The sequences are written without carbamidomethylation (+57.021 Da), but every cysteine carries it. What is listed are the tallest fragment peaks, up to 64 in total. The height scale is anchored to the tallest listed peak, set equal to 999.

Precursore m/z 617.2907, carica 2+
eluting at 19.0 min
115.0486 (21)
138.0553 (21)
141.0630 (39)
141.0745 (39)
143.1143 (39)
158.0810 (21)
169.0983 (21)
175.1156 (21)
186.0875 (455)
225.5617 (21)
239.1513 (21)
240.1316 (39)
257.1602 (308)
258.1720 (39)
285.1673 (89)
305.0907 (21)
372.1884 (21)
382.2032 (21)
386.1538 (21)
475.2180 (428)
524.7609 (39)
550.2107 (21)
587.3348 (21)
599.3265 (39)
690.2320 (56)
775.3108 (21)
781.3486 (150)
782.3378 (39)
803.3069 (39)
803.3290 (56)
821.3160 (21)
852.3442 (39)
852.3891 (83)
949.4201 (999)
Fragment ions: y7 (781.3486) | y8 (852.3891) | y9 (949.4201) | y9++ (475.2180) | y10++ (524.7609) | b2 (115.0486) | b3 (186.0875) | b5 (382.2032) | internal-PA (169.0983) | internal-CSG (305.0907) | internal-PAGC (386.1538)
Best candidate: GGAVPAGCCSGIK
Confidence: 0.90
Mods: only the fixed ones; Chemical formula: C49H84N16O17S2; Calculated monoisotopic mass: 1232.5642 Da; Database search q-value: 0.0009; Precursor neutral mass: 1232.567 Da; Order not shown by the fragments: G7-K13

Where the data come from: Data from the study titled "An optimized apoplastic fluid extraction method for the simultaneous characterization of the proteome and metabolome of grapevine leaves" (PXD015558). The origin of the sample is Vitis vinifera. Enzyme: trypsin. The experiment used TripleTOF 6600 as its mass spectrometer.